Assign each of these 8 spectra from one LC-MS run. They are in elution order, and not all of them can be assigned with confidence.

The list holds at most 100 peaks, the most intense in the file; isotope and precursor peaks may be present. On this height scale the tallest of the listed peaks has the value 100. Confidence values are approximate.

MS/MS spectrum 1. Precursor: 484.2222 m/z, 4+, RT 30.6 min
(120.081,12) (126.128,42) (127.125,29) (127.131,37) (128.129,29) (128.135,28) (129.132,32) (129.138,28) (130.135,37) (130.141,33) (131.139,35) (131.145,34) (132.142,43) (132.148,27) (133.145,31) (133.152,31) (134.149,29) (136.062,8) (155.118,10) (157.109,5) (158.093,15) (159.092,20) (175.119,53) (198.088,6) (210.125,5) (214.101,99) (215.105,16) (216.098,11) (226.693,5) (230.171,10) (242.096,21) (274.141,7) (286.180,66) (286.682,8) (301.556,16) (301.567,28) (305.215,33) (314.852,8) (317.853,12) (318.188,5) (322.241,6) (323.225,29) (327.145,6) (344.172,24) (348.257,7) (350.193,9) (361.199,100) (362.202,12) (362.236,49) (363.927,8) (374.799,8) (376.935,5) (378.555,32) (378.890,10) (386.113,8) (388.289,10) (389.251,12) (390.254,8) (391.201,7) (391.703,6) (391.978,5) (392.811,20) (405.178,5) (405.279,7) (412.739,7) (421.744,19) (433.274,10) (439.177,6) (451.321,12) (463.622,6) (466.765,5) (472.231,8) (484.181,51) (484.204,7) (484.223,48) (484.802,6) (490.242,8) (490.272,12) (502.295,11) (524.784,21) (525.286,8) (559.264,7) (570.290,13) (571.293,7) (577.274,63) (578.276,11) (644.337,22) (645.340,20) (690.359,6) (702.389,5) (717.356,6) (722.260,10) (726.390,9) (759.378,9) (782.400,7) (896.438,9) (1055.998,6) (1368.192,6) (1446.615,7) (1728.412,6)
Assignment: [TMTpro]-GAS[Phospho]PSRHS[Phospho]ISEWR
Est. probability: 0.95
Next best: n/a
Formula: C70[13C]7H123N23[15N]2O29P2
Calculated monoisotopic mass: 1932.8569 Da
Precursor error: +1.4 ppm
Cleavages seen: 7 of 12
Stretches of unproven order: S3-S8
Annotated peaks:
| m/z | ion |
|---|---|
| 175.119 | y1 |
| 361.199 | y2 |
| 490.242 | y3 |
| 577.274 | y4 |
| 690.359 | y5 |
| 362.236 | b1 |
| 433.274 | b2 |
| 157.109 | y1-H2O |
| 158.093 | y1-NH3 |
| 344.172 | y2-NH3 |
| 472.231 | y3-H2O |
| 559.264 | y4-H2O |
| 759.378 | y6-H3PO4 |
| 896.438 | y7-H3PO4 |
| 570.290 | y9-H3PO4²⁺ |
| 502.295 | b3-H3PO4 |
| 421.744 | b6-H3PO4²⁺ |
| 490.272 | b7-H3PO4²⁺ |
| 405.279 | a2 |
| 484.223 | p⁴⁺ |
| 159.092 | imm W |
| 305.215 | cleaved tag |
| 126.128 | reporter |
| 127.125 | reporter |
| 127.131 | reporter |
| 128.129 | reporter |
| 128.135 | reporter |
| 129.132 | reporter |
| 129.138 | reporter |
| 130.135 | reporter |
| 130.141 | reporter |
| 131.139 | reporter |
| 131.145 | reporter |
| 132.142 | reporter |
| 132.148 | reporter |
| 133.145 | reporter |
| 133.152 | reporter |
| 134.149 | reporter |
| 362.202 | y2 isotope |
| 578.276 | y4 isotope |

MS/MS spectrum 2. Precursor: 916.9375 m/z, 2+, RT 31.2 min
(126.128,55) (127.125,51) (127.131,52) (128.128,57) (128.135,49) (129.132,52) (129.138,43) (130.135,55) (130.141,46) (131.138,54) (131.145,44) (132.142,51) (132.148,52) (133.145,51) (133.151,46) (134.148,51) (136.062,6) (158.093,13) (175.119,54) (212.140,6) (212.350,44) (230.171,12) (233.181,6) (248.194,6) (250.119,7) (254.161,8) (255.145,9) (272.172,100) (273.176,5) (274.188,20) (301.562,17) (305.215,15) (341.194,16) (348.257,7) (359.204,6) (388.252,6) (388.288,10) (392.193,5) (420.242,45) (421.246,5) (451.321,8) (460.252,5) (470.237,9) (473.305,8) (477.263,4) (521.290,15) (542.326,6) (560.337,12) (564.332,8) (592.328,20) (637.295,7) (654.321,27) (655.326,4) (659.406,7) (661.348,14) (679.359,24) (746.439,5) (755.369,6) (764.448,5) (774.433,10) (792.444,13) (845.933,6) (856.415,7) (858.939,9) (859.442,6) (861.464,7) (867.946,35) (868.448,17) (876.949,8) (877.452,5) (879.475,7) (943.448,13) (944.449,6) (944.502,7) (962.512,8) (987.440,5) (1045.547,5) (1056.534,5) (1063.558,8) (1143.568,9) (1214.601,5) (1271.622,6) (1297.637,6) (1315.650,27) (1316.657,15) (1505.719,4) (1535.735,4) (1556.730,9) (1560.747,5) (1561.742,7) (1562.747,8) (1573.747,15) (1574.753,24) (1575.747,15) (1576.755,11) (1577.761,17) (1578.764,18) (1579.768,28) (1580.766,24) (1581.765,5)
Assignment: [TMTpro]-DTASLSTTPSES[Phospho]PR
Est. probability: 0.85
Next best: [TMTpro]-DTASLSTTPS[Phospho]ESPR (0.10)
Formula: C66[13C]7H123N18[15N]2O32P
Calculated monoisotopic mass: 1831.8525 Da
Precursor error: +4.3 ppm
Cleavages seen: 8 of 13
Stretches of unproven order: T7-S12
Annotated peaks (top candidate):
| m/z | ion |
|---|---|
| 175.119 | y1 |
| 272.172 | y2 |
| 420.242 | b1 |
| 521.290 | b2 |
| 592.328 | b3 |
| 679.359 | b4 |
| 792.444 | b5 |
| 879.475 | b6 |
| 158.093 | y1-NH3 |
| 254.161 | y2-H2O |
| 255.145 | y2-NH3 |
| 341.194 | y3-H3PO4 |
| 470.237 | y4-H3PO4 |
| 654.321 | y6-H3PO4 |
| 755.369 | y7-H3PO4 |
| 856.415 | y8-H3PO4 |
| 943.448 | y9-H3PO4 |
| 1056.534 | y10-H3PO4 |
| 1143.568 | y11-H3PO4 |
| 1214.601 | y12-H3PO4 |
| 1315.650 | y13-H3PO4 |
| 661.348 | b4-H2O |
| 774.433 | b5-H2O |
| 861.464 | b6-H2O |
| 962.512 | b7-H2O |
| 1063.558 | b8-H2O |
| 564.332 | a3 |
| 764.448 | a5 |
| 867.946 | p-H3PO4²⁺ |
| 305.215 | cleaved tag |
| 126.128 | reporter |
| 127.125 | reporter |
| 127.131 | reporter |
| 128.128 | reporter |
| 128.135 | reporter |
| 129.132 | reporter |
| 129.138 | reporter |
| 130.135 | reporter |
| 130.141 | reporter |
| 131.138 | reporter |
| 131.145 | reporter |
| 132.142 | reporter |
| 132.148 | reporter |
| 133.145 | reporter |
| 133.151 | reporter |
| 134.148 | reporter |
| 273.176 | y2 isotope |
| 421.246 | b1 isotope |
| 655.326 | y6-H3PO4 isotope |
| 868.448 | p-H3PO4²⁺ isotope |
| 944.449 | y9-H3PO4 isotope |
| 1316.657 | y13-H3PO4 isotope |

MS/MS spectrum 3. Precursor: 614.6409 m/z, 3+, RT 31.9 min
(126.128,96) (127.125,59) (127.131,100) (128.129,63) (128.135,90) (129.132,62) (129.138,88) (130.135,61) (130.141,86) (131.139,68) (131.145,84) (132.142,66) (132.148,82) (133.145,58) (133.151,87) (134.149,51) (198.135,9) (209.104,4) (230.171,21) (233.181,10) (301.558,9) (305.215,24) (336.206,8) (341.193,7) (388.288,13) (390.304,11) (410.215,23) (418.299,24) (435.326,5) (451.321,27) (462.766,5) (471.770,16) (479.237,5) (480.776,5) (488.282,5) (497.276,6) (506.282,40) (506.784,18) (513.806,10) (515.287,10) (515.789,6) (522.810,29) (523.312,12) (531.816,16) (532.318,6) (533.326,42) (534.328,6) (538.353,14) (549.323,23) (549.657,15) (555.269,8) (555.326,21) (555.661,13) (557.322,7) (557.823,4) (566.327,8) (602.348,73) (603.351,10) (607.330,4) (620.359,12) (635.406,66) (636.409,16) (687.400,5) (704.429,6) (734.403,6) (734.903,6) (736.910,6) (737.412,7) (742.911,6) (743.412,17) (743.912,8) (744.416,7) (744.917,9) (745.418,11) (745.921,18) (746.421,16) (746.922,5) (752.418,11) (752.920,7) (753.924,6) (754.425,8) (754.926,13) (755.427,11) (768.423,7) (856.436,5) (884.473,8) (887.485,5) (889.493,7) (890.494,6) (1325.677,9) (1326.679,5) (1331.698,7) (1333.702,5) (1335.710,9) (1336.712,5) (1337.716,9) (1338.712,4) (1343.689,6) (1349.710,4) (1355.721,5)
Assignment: [TMTpro]-LDS[Phospho]PSRS[Phospho]PSK[TMTpro]
Est. probability: 0.75
Next best: [TMTpro]-LDSPS[Phospho]RS[Phospho]PSK[TMTpro] (0.15); [TMTpro]-LDS[Phospho]PS[Phospho]RSPSK[TMTpro] (0.10)
Annotated peaks (top candidate):
| m/z | ion |
|---|---|
| 451.321 | y1 |
| 538.353 | y2 |
| 635.406 | y3 |
| 418.299 | b1 |
| 533.326 | b2 |
| 704.429 | y4-H3PO4 |
| 522.810 | y7-H3PO4²⁺ |
| 602.348 | b3-H3PO4 |
| 471.770 | b6-H3PO4²⁺ |
| 555.269 | b7-H3PO4²⁺ |
| 390.304 | a1 |
| 341.193 | internal-PSR |
| 305.215 | cleaved tag |
| 126.128 | reporter |
| 127.125 | reporter |
| 127.131 | reporter |
| 128.129 | reporter |
| 128.135 | reporter |
| 129.132 | reporter |
| 129.138 | reporter |
| 130.135 | reporter |
| 130.141 | reporter |
| 131.139 | reporter |
| 131.145 | reporter |
| 132.142 | reporter |
| 132.148 | reporter |
| 133.145 | reporter |
| 133.151 | reporter |
| 134.149 | reporter |
| 523.312 | y7-H3PO4²⁺ isotope |
| 534.328 | b2 isotope |
| 603.351 | b3-H3PO4 isotope |
| 636.409 | y3 isotope |

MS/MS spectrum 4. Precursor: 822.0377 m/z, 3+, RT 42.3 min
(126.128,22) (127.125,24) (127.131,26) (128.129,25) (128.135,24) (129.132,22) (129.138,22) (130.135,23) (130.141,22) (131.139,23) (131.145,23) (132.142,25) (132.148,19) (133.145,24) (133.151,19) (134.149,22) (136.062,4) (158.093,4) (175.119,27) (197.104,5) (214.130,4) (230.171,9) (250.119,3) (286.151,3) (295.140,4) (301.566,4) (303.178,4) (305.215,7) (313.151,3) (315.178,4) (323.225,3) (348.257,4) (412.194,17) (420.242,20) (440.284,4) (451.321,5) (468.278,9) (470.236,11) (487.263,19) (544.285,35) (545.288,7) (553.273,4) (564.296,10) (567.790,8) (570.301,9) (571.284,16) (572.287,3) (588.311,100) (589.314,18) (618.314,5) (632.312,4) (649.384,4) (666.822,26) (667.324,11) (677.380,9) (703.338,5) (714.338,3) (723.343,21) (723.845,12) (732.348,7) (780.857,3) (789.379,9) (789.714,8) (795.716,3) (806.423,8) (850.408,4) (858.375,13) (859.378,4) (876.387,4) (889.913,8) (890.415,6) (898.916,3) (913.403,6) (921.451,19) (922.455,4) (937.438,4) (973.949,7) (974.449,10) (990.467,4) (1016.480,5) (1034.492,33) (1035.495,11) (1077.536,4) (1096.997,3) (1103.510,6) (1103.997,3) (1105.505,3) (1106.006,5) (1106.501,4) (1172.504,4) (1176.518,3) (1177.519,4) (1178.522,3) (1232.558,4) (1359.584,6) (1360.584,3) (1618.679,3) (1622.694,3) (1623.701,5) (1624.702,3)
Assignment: [TMTpro]-DSGLEDGRES[Phospho]PSFDTPSQR
Est. probability: 0.99
Next best: n/a
Formula: C92[13C]7H156N27[15N]2O42P
Calculated monoisotopic mass: 2463.0876 Da
Precursor error: +1.5 ppm
Cleavages seen: 15 of 18
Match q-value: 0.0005
Stretches of unproven order: S2-G3, G7-R8, P16-S17
Annotated peaks:
| m/z | ion |
|---|---|
| 175.119 | y1 |
| 303.178 | y2 |
| 487.263 | y4 |
| 588.311 | y5 |
| 703.338 | y6 |
| 850.408 | y7 |
| 937.438 | y8 |
| 1034.492 | y9 |
| 420.242 | b1 |
| 564.296 | b3 |
| 677.380 | b4 |
| 806.423 | b5 |
| 921.451 | b6 |
| 567.790 | b8²⁺ |
| 632.312 | b9²⁺ |
| 158.093 | y1-NH3 |
| 286.151 | y2-NH3 |
| 470.236 | y4-NH3 |
| 570.301 | y5-H2O |
| 571.284 | y5-NH3 |
| 1016.480 | y9-H2O |
| 1103.510 | y10-H3PO4 |
| 1232.558 | y11-H3PO4 |
| 723.343 | y13-H3PO4²⁺ |
| 780.857 | y14-H3PO4²⁺ |
| 973.949 | y18-H3PO4²⁺ |
| 666.822 | b10-H3PO4²⁺ |
| 889.913 | b14-H3PO4²⁺ |
| 649.384 | a4 |
| 789.379 | p-H3PO4³⁺ |
| 214.130 | internal-GR |
| 295.140 | internal-PSQ-H2O |
| 313.151 | internal-PSQ |
| 305.215 | cleaved tag |
| 126.128 | reporter |
| 127.125 | reporter |
| 127.131 | reporter |
| 128.129 | reporter |
| 128.135 | reporter |
| 129.132 | reporter |
| 129.138 | reporter |
| 130.135 | reporter |
| 130.141 | reporter |
| 131.139 | reporter |
| 131.145 | reporter |
| 132.142 | reporter |
| 132.148 | reporter |
| 133.145 | reporter |
| 133.151 | reporter |
| 134.149 | reporter |
| 572.287 | y5-NH3 isotope |
| 589.314 | y5 isotope |
| 667.324 | b10-H3PO4²⁺ isotope |
| 723.845 | y13-H3PO4²⁺ isotope |
| 789.714 | p-H3PO4³⁺ isotope |
| 890.415 | b14-H3PO4²⁺ isotope |
| 922.455 | b6 isotope |
| 974.449 | y18-H3PO4²⁺ isotope |
| 1035.495 | y9 isotope |

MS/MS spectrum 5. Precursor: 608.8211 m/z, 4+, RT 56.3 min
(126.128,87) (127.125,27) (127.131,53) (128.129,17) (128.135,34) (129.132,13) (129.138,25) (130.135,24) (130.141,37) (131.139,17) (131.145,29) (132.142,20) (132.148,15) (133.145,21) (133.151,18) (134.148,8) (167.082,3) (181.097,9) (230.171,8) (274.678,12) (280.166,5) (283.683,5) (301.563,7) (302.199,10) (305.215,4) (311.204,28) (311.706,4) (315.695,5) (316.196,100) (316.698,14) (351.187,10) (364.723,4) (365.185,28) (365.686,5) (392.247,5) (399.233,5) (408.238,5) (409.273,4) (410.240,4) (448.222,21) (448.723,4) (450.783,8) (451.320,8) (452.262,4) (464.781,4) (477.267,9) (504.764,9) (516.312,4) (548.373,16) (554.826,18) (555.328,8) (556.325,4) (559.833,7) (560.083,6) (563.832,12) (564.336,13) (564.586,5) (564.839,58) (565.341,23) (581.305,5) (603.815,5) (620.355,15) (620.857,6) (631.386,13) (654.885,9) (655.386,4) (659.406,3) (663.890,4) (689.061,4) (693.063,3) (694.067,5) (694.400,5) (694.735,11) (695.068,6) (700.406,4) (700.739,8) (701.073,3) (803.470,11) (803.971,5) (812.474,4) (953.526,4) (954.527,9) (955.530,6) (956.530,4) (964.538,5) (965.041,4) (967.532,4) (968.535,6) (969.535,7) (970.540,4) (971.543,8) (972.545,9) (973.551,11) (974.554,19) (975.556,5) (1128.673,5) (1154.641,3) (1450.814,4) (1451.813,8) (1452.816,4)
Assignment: [TMTpro]-SRT[Phospho]PSLPT[Phospho]PPTREPK[TMTpro]
Est. probability: 0.90
Next best: [TMTpro]-SRT[Phospho]PS[Phospho]LPTPPTREPK[TMTpro] (0.10)
Formula: C88[13C]14H174N24[15N]4O35P2
Calculated monoisotopic mass: 2431.2523 Da
Precursor error: +1.2 ppm
Cleavages seen: 7 of 14
Stretches of unproven order: P4-T8, P10-E13
Annotated peaks (top candidate):
| m/z | ion |
|---|---|
| 451.320 | y1 |
| 548.373 | y2 |
| 516.312 | y6²⁺ |
| 1128.673 | y7 |
| 564.839 | y7²⁺ |
| 392.247 | b1 |
| 274.678 | b2²⁺ |
| 365.185 | b3²⁺ |
| 659.406 | y3-H2O |
| 654.885 | y9-H3PO4²⁺ |
| 803.470 | y12-H3PO4²⁺ |
| 631.386 | b3-H3PO4 |
| 316.196 | b3-H3PO4²⁺ |
| 364.723 | b4-H3PO4²⁺ |
| 408.238 | b5-H3PO4²⁺ |
| 448.222 | b5-H2O²⁺ |
| 464.781 | b6-H3PO4²⁺ |
| 504.764 | b6-H2O²⁺ |
| 603.815 | b8-H3PO4²⁺ |
| 452.262 | internal-PPTR |
| 581.305 | internal-PPTRE |
| 305.215 | cleaved tag |
| 126.128 | reporter |
| 127.125 | reporter |
| 127.131 | reporter |
| 128.129 | reporter |
| 128.135 | reporter |
| 129.132 | reporter |
| 129.138 | reporter |
| 130.135 | reporter |
| 130.141 | reporter |
| 131.139 | reporter |
| 131.145 | reporter |
| 132.142 | reporter |
| 132.148 | reporter |
| 133.145 | reporter |
| 133.151 | reporter |
| 134.148 | reporter |
| 316.698 | b3-H3PO4²⁺ isotope |
| 365.686 | b3²⁺ isotope |
| 448.723 | b5-H2O²⁺ isotope |
| 565.341 | y7²⁺ isotope |
| 655.386 | y9-H3PO4²⁺ isotope |
| 803.971 | y12-H3PO4²⁺ isotope |

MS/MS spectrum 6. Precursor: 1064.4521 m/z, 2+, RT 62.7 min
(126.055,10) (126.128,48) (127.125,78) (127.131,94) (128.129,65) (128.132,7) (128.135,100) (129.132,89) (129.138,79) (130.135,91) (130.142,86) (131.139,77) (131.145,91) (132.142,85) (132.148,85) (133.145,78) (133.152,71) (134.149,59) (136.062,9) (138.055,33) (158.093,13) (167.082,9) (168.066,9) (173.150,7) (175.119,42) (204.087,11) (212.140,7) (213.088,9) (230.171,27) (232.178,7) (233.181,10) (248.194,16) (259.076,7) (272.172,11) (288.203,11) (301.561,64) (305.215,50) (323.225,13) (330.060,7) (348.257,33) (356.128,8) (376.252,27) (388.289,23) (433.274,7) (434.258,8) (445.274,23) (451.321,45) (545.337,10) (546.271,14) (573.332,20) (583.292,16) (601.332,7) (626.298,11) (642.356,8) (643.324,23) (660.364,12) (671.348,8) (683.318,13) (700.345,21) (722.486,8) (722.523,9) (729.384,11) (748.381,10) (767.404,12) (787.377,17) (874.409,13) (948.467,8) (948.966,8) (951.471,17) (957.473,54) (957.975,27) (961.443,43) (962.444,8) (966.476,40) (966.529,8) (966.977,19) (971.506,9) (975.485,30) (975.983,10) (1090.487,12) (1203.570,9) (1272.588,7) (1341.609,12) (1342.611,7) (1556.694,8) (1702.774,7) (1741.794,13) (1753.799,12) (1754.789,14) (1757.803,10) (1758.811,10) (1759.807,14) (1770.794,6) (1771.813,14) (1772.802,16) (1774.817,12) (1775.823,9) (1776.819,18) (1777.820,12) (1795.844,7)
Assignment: [+304.2071]-AS[+79.9663]QSS[+79.9663]LESSSGPPC[+58.0055]IR
Est. probability: 0.85
Next best: something else (0.15)
Annotated peaks:
| m/z | ion |
|---|---|
| 175.119 | y1 |
| 288.203 | y2 |
| 546.271 | y4 |
| 643.324 | y5 |
| 700.345 | y6 |
| 787.377 | y7 |
| 874.409 | y8 |
| 961.443 | y9 |
| 1090.487 | y10 |
| 1203.570 | y11 |
| 376.252 | b1 |
| 158.093 | y1-NH3 |
| 626.298 | y5-NH3 |
| 683.318 | y6-NH3 |
| 1272.588 | y12-H3PO4 |
| 445.274 | b2-H3PO4 |
| 573.332 | b3-H3PO4 |
| 660.364 | b4-H3PO4 |
| 348.257 | a1 |
| 356.128 | internal-PPC[+58.0055] |
| 305.215 | cleaved tag |
| 126.128 | reporter |
| 127.125 | reporter |
| 127.131 | reporter |
| 128.129 | reporter |
| 128.132 | reporter |
| 128.135 | reporter |
| 129.132 | reporter |
| 129.138 | reporter |
| 130.135 | reporter |
| 130.142 | reporter |
| 131.139 | reporter |
| 131.145 | reporter |
| 132.142 | reporter |
| 132.148 | reporter |
| 133.145 | reporter |
| 133.152 | reporter |
| 134.149 | reporter |
| 962.444 | y9 isotope |

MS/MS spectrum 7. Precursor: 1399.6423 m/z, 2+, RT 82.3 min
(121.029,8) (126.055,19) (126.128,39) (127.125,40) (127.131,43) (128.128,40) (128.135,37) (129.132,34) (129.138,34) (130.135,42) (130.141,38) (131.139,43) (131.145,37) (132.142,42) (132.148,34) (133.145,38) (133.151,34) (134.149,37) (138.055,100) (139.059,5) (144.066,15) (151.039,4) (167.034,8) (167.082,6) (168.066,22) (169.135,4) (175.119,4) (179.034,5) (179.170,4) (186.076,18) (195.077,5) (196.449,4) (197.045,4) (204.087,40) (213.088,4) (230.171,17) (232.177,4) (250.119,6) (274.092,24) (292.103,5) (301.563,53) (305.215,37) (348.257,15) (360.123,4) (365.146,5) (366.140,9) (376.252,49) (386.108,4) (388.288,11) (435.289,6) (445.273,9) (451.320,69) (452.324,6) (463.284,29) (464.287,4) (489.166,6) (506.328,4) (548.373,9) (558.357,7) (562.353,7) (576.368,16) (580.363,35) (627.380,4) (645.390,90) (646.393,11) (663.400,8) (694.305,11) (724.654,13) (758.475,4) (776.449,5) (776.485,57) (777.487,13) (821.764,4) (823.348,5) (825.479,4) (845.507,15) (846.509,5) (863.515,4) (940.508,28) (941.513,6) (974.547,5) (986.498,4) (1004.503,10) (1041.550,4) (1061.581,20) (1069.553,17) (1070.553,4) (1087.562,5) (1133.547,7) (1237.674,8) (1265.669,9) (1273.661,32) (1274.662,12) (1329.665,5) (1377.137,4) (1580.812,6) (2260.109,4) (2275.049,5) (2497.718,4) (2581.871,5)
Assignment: [TMTpro]-ASLS[Phospho]PM[Oxidation]DEPVPDSES[Phospho]PVEK[TMTpro]
Est. probability: 0.85
Next best: [TMTpro]-ASLS[Phospho]PM[Oxidation]DEPVPDS[Phospho]ESPVEK[TMTpro] (0.10)
Formula: C101[13C]14H188N22[15N]4O47P2S
Calculated monoisotopic mass: 2797.2667 Da
Precursor error: +1.2 ppm
Cleavages seen: 6 of 18
Stretches of unproven order: S4-S15, P16-V17
Annotated peaks (top candidate):
| m/z | ion |
|---|---|
| 451.320 | y1 |
| 580.363 | y2 |
| 776.485 | y4 |
| 376.252 | b1 |
| 463.284 | b2 |
| 576.368 | b3 |
| 562.353 | y2-H2O |
| 758.475 | y4-H2O |
| 845.507 | y5-H3PO4 |
| 974.547 | y6-H3PO4 |
| 1061.581 | y7-H3PO4 |
| 1273.661 | y9-H3PO4 |
| 445.273 | b2-H2O |
| 558.357 | b3-H2O |
| 645.390 | b4-H3PO4 |
| 1004.503 | b7-H3PO4 |
| 1133.547 | b8-H3PO4 |
| 1329.665 | b10-H3PO4 |
| 348.257 | a1 |
| 435.289 | a2 |
| 548.373 | a3 |
| 213.088 | internal-PD |
| 360.123 | internal-PM[Oxidation]D |
| 489.166 | internal-PM[Oxidation]DE |
| 305.215 | cleaved tag |
| 126.128 | reporter |
| 127.125 | reporter |
| 127.131 | reporter |
| 128.128 | reporter |
| 128.135 | reporter |
| 129.132 | reporter |
| 129.138 | reporter |
| 130.135 | reporter |
| 130.141 | reporter |
| 131.139 | reporter |
| 131.145 | reporter |
| 132.142 | reporter |
| 132.148 | reporter |
| 133.145 | reporter |
| 133.151 | reporter |
| 134.149 | reporter |
| 452.324 | y1 isotope |
| 464.287 | b2 isotope |
| 646.393 | b4-H3PO4 isotope |
| 777.487 | y4 isotope |
| 846.509 | y5-H3PO4 isotope |
| 1274.662 | y9-H3PO4 isotope |

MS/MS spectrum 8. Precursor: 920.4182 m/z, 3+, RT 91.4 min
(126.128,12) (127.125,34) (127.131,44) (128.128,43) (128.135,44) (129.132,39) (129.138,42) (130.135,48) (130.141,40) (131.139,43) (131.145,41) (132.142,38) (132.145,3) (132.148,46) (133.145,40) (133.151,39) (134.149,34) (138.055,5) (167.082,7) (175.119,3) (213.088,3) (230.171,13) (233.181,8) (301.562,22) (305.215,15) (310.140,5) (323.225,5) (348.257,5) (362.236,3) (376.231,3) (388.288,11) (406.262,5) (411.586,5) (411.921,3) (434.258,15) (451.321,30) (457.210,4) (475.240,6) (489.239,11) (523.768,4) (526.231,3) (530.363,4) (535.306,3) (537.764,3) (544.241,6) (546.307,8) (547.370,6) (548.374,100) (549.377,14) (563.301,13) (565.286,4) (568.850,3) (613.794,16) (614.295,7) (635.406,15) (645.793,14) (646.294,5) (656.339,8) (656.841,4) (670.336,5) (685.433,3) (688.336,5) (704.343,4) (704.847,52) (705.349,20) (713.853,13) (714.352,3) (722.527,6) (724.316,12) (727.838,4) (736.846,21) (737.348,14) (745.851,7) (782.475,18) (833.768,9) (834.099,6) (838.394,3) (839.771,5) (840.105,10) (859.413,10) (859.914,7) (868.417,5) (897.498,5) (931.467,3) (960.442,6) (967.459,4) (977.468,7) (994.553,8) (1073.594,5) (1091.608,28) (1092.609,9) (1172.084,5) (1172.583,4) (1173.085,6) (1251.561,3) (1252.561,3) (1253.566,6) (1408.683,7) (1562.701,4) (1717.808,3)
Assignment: [+304.2071]-EEC[+58.0055]PRPM[+15.9949]S[+79.9663]IS[+79.9663]PPDFSPK[+304.2071]
Est. probability: 0.90
Next best: n/a
Annotated peaks:
| m/z | ion |
|---|---|
| 451.321 | y1 |
| 548.374 | y2 |
| 635.406 | y3 |
| 782.475 | y4 |
| 897.498 | y5 |
| 994.553 | y6 |
| 1091.608 | y7 |
| 546.307 | y7²⁺ |
| 434.258 | b1 |
| 563.301 | b2 |
| 724.316 | b3 |
| 977.468 | b5 |
| 489.239 | b5²⁺ |
| 537.764 | b6²⁺ |
| 530.363 | y2-H2O |
| 1073.594 | y7-H2O |
| 960.442 | b5-NH3 |
| 645.793 | b8-H3PO4²⁺ |
| 406.262 | a1 |
| 535.306 | a2 |
| 213.088 | internal-PD |
| 310.140 | internal-PPD |
| 457.210 | internal-PPDF |
| 544.241 | internal-PPDFS |
| 305.215 | cleaved tag |
| 126.128 | reporter |
| 127.125 | reporter |
| 127.131 | reporter |
| 128.128 | reporter |
| 128.135 | reporter |
| 129.132 | reporter |
| 129.138 | reporter |
| 130.135 | reporter |
| 130.141 | reporter |
| 131.139 | reporter |
| 131.145 | reporter |
| 132.142 | reporter |
| 132.145 | reporter |
| 132.148 | reporter |
| 133.145 | reporter |
| 133.151 | reporter |
| 134.149 | reporter |
| 549.377 | y2 isotope |
| 646.294 | b8-H3PO4²⁺ isotope |
| 1092.609 | y7 isotope |

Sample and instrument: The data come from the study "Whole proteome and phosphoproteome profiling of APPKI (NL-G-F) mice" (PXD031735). The specimen is from Mus musculus. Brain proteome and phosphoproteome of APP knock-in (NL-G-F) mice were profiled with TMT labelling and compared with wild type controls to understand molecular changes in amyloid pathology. The sample was digested using trypsin. Which instrument and fragmentation? Q Exactive HF and HCD.